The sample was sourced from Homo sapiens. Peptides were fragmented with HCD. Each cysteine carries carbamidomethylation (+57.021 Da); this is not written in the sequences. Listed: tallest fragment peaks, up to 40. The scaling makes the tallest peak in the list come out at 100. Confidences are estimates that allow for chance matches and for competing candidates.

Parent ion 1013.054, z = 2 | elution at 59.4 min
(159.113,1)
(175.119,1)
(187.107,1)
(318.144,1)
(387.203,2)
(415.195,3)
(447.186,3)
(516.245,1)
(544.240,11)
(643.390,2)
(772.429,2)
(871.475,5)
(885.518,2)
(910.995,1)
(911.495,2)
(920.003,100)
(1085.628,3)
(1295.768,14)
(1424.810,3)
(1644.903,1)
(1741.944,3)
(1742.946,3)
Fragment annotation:
  175.119 y1
  643.390 y6
  772.429 y7
  885.518 y8
  1085.628 y10
  1295.768 y12
  1424.810 y13
  1644.903 y15
  1741.944 y16
  871.475 y16²⁺
  920.003 y17²⁺
  187.107 b2
  910.995 y17-H2O²⁺
  911.495 y17-NH3²⁺
  159.113 a2
  318.144 PGY internal
  415.195 PPGY internal
  447.186 PGYE internal
  544.240 PPGYE internal
  1742.946 y16 M+1
Putative IDs:
1. SVPPGYEPISLLEALNGLR (confident)
PTMs: none; Monoisotopic mass: 2024.0942 Da; Share of listed intensity explained: 98%; Protein's organism: Homo sapiens; Residues the ladder does not order: S1-V2, G5-Y6, P8-I9, S10-L11, A14-L18